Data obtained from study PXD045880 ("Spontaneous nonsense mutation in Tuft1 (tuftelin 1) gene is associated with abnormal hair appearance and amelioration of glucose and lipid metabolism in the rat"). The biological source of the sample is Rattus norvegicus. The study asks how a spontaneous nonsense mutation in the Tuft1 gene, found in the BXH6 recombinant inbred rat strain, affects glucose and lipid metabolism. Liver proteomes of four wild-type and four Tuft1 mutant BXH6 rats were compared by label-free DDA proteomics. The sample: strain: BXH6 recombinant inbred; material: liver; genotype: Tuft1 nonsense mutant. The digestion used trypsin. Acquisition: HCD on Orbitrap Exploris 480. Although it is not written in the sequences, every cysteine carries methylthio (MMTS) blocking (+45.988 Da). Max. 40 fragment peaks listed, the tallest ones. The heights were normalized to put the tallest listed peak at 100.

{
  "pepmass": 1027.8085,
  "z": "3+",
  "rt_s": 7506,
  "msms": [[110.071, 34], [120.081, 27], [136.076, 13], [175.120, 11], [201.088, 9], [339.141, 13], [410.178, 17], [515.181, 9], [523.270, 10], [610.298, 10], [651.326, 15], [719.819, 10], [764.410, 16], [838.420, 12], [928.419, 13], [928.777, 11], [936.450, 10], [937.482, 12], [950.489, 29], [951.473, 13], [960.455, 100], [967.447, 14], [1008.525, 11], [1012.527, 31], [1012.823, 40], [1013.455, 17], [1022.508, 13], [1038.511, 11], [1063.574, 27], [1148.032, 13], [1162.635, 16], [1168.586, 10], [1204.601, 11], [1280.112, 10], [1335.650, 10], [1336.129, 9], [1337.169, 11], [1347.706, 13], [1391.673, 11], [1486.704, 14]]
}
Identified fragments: 110.071 is immonium H, 120.081 is immonium F, 339.141 is b3+, 410.178 is b4+, 523.270 is b5+, 610.298 is b6+, 651.326 is y6+, 719.819 is b14-H2O++, 764.410 is y7+, 838.420 is b8+, 950.489 is y8+, 967.447 is b9+, 1063.574 is y9+, 1162.635 is y10+, 1280.112 is y23++, 1347.706 is y12+
Peptide: SNHALSEVEAESDSFMNAVLWLHTHLGS
Reliability: 90%
Elemental formula: C134H201N37O45S
Precursor mass error: -8.5 ppm
Intensity explained: 40%
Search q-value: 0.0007
Protein: Acylamino-acid-releasing enzyme (Apeh, P13676)
Organism: Rattus norvegicus
Precursor neutral mass: 3080.404 Da
Order taken from the database: S1-H3, E7-V8, A10-M16, N17-A18, H23-S28